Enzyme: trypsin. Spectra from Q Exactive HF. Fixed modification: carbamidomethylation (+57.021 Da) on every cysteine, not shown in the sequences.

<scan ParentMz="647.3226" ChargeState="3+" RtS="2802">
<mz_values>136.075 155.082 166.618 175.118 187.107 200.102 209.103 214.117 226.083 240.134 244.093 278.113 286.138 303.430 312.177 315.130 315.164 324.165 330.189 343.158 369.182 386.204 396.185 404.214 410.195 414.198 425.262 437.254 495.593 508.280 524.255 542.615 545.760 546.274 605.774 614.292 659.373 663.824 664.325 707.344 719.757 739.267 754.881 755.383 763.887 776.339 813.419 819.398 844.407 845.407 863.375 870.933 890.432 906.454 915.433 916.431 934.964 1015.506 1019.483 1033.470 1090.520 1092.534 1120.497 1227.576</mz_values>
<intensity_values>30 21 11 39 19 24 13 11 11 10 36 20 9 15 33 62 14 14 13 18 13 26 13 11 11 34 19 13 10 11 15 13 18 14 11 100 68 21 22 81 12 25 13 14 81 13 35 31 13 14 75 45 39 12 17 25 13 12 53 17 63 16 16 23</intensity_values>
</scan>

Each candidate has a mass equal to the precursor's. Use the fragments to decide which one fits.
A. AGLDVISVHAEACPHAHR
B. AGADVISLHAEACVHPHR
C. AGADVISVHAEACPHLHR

Choice C (AGADVISVHAEACPHLHR). Totals of matched b and y ions: 4 for A, 12 for B and 22 for C.

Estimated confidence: confident
Annotation: 175.118 -> y1, 187.107 -> SV internal, 200.102 -> b3, 209.103 -> HA internal, 244.093 -> GAD internal, 286.138 -> ADV internal, 312.177 -> y2, 315.130 -> b4, 324.165 -> SVH internal, 330.189 -> y5++, 386.204 -> a5, 396.185 -> b5-H2O, 414.198 -> b5, 425.262 -> y3, 437.254 -> ISVH internal, 545.760 -> y9++, 605.774 -> y10-NH3++, 614.292 -> y10++, 659.373 -> y5, 663.824 -> y11++, 664.325 -> y11++ isotope, 707.344 -> y12++, 754.881 -> y13-H2O++, 755.383 -> y13-H2O++ isotope, 763.887 -> y13++, 813.419 -> y14++, 819.398 -> y6, 870.933 -> y15++, 890.432 -> y7, 906.454 -> y16++, 934.964 -> y17++, 1019.483 -> y8, 1090.520 -> y9, 1227.576 -> y10